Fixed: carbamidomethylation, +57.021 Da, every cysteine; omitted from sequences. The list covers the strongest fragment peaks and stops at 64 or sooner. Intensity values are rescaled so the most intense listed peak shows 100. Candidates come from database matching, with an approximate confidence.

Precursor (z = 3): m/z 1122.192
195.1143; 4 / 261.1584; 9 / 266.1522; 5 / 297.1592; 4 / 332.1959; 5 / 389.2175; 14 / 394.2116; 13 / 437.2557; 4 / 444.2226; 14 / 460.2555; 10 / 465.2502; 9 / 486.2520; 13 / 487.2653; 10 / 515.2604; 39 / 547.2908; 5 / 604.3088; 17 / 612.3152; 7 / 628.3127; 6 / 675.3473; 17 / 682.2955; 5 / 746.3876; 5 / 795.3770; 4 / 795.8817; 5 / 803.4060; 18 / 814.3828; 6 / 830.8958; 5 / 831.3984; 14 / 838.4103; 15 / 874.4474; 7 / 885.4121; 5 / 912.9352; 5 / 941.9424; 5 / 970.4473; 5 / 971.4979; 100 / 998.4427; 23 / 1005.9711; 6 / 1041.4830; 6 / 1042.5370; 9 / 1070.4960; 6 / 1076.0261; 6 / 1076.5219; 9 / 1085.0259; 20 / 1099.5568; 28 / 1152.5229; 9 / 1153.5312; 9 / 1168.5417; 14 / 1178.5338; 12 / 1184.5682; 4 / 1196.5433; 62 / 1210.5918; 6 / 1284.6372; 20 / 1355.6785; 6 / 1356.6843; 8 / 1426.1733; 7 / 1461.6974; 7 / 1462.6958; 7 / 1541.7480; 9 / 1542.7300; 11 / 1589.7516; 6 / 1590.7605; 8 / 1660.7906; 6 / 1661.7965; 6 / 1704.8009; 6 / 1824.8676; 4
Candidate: RTGEAPPECPTPPAQAYGEAGQGAPAGAAGSAGAGGK, confident
Explained intensity: 86%
Bonds covered: 25 of 36
Species: Trichoplusia ni
Precursor neutral mass: 3363.554 Da
Peaks accounted for:
195.1143 y5++
261.1584 y3
266.1522 int. APP
297.1592 int. PAQ
332.1959 y4
389.2175 y5
394.2116 int. PPAQ
444.2226 b4
460.2555 y6
465.2502 int. PPAQA
486.2520 y13++
487.2653 a5
515.2604 b5
547.2908 y7
604.3088 y8
612.3152 b6
628.3127 int. PPAQAY
675.3473 y9
682.2955 int. PPECPT
746.3876 y10
795.3770 b15++
795.8817 b15++ M+1
803.4060 y11
830.8958 b16++
838.4103 b8
874.4474 y12
970.4473 a9
971.4979 y13
998.4427 b9
1042.5370 y14
1076.0261 y26-H2O++
1076.5219 y26-NH3++
1085.0259 y26++
1099.5568 y15
1153.5312 b23-NH3++
1178.5338 b11-H2O
1196.5433 b11
1210.5918 y16-NH3
1284.6372 y17
1355.6785 y18
1356.6843 y18 M+1
1461.6974 b14
1462.6958 b14 M+1
1541.7480 y20
1589.7516 b15
1590.7605 b15 M+1
1660.7906 b16
1661.7965 b16 M+1
1704.8009 y21

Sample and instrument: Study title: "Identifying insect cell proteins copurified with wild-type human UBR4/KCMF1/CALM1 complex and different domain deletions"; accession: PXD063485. Organism(s): Trichoplusia ni. Sample details: strain: High Five cells; material: purified recombinant human UBR4/KCMF1/CALM1 complex with copurified insect proteins; extract: HisTrap affinity and size-exclusion purification. Proteolysis was carried out with trypsin. Acquisition: HCD on Orbitrap Exploris 480.